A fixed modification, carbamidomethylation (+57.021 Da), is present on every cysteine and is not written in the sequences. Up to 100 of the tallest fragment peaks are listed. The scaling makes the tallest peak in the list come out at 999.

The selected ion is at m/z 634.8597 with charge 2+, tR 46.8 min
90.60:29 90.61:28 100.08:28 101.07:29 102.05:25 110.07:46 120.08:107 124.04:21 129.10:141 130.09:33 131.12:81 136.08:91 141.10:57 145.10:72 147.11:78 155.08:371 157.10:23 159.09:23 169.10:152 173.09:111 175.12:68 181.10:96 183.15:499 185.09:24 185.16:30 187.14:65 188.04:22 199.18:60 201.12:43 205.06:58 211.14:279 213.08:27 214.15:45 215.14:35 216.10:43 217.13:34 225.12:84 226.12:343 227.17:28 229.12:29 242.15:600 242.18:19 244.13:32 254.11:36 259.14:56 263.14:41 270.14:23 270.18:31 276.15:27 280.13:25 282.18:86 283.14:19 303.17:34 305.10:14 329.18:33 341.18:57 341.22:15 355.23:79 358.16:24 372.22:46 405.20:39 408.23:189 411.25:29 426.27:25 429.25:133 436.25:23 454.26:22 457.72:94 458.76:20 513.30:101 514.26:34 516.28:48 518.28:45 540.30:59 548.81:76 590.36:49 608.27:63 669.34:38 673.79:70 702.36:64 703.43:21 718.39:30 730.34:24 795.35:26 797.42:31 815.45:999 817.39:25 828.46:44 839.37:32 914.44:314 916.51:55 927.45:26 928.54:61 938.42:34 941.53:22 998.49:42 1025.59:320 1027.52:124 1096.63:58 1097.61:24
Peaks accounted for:
y(1) 147.11
y(2) 276.15
y(3) 405.20
y(4) 518.28
y(6) 718.39
y(7) 815.45
y(7)^2 408.23
y(8) 928.54
y(9) 1025.59
y(9)^2 513.30
y(10) 1096.63
y(10)^2 548.81
b(2) 173.09
b(3) 244.13
b(4) 341.18
b(5) 454.26
y(1)-18 129.10
y(1)-17 130.09
y(10)-17^2 540.30
b(2)-18 155.08
b(3)-18 226.12
b(5)-18 436.25
a(2) 145.10
int(TAP) 270.14
int(API) 282.18
int(PSLLEE) 669.34
immonium E 102.05
Proposed sequence: ATAPIPSLLEEK
Conf.: confident
Modifications: none
Elemental formula: C57H97N13O19
Calculated monoisotopic mass: 1267.7024 Da
Precursor mass error: +2.0 ppm
Protein: 26S proteasome non-ATPase regulatory subunit 1 (PSYICH_LOCUS12569, A0A9P0D726)
Protein positions: 272-283
Protein's organism: Psylliodes chrysocephalus
Precursor neutral mass: 1267.705 Da
Order taken from the database: A1-T2, S7-L8

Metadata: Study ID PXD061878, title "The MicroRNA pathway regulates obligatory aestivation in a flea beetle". Organism of origin: Psylliodes chrysocephalus. Recorded for this sample: material: whole body, adult females (pool of 4). Proteins were proteolysed with trypsin. The instrument in this experiment was Q Exactive; ions were fragmented by HCD.